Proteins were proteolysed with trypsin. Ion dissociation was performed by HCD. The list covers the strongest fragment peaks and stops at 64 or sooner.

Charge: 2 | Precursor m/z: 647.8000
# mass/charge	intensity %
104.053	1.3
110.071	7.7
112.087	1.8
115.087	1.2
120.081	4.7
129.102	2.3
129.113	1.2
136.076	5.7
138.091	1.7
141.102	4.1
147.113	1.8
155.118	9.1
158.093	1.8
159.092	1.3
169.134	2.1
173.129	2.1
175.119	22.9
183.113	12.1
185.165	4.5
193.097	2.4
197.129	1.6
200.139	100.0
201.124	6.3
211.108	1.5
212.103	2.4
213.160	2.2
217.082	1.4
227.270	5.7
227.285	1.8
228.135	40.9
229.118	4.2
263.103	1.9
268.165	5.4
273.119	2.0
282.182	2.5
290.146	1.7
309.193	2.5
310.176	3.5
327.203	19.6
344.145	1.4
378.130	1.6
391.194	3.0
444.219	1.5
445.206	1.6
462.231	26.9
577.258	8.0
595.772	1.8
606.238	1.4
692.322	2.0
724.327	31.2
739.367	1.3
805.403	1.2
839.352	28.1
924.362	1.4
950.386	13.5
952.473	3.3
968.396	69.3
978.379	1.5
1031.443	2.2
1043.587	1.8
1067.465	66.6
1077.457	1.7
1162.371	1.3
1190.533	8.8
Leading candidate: NLVEDFDATDR, 0.99
Modified residues: none | Molecular formula: C54H83N15O22 | Theoretical neutral mass: 1293.5837 Da | Error: +1.3 ppm | Intensity explained: 82% | Bonds covered: 9 of 10 | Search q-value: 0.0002
Peak annotations:
y1	175.119
y2	290.146
y3	391.194
y4	462.231
y5	577.258
y6	724.327
y7	839.352
y8	968.396
y9	1067.465
b2	228.135
b3	327.203
y1-NH3	158.093
y2-NH3	273.119
y4-H2O	444.219
y4-NH3	445.206
y8-H2O	950.386
b2-NH3	211.108
b3-H2O	309.193
b3-NH3	310.176
a2	200.139
int LV-CO	185.165
int VE-CO	201.124
int LV	213.160
int TD	217.082
int VE	229.118
int DF	263.103
int VED	344.145
int DFD	378.130
immonium R-NH3	112.087
immonium F	120.081
immonium R	129.113